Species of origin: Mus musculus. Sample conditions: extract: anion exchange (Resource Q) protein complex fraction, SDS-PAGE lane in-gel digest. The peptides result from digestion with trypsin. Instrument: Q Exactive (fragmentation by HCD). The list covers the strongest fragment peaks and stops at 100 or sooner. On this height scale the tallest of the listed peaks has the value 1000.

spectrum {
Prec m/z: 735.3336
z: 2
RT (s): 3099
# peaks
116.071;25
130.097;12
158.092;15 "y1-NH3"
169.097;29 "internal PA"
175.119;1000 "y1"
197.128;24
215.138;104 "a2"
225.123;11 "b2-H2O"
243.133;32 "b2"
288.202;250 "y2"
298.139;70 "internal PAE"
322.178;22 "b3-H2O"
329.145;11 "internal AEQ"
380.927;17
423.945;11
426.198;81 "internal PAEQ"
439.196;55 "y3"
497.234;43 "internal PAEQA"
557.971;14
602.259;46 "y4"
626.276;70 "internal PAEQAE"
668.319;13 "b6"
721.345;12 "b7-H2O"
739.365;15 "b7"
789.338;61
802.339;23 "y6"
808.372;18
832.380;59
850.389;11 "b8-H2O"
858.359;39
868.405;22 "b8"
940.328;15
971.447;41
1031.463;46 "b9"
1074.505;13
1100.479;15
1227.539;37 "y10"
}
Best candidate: ELPAEQAEYC[Trioxidation]IR
Confidence: 0.90
Elemental formula: C61H96N16O24S; Calculated monoisotopic mass: 1468.6504 Da; Intensity explained: 85%; Bond coverage: 7 of 11; Protein: Alpha-actinin-3 (Actn3, O88990); Location: 859-870; Taxon: Mus musculus